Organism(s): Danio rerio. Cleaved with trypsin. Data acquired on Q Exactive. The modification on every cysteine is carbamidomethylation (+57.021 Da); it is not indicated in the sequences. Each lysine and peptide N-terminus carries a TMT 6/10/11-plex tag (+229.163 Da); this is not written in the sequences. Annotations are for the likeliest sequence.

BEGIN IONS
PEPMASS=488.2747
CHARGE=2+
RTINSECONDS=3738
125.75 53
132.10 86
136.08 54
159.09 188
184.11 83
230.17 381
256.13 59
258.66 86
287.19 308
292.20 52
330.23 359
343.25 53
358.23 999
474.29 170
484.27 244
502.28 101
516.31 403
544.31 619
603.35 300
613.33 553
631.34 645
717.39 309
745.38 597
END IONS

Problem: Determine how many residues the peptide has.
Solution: Its length is 7 residues.

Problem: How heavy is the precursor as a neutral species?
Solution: 974.535 Da, where the mass equals 2 times (m/z − 1.00728).

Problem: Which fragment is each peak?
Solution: y1+ 132.10, Imm-W 159.09, intact tag 230.17, b1+ 287.19, a2+ 330.23, b2+ 358.23, a3+ 516.31, b3+ 544.31, a4+ 603.35, b4-H2O+ 613.33, b4+ 631.34, a5+ 717.39, b5+ 745.38

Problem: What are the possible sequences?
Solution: GAWSNVL
How sure: 0.99

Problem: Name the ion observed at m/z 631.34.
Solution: At m/z 631.34 the ion is b4+, which denotes the first 4 residues (GAWS), charge 1+.

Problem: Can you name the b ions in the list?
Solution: b1, b2, b3, b4 and b5.

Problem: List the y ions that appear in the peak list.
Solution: y1.

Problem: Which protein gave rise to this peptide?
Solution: ADP/ATP translocase (si:dkey-251i10.1, A0A8M1NEI2), residues 274 to 280 (shared; other genes: 1).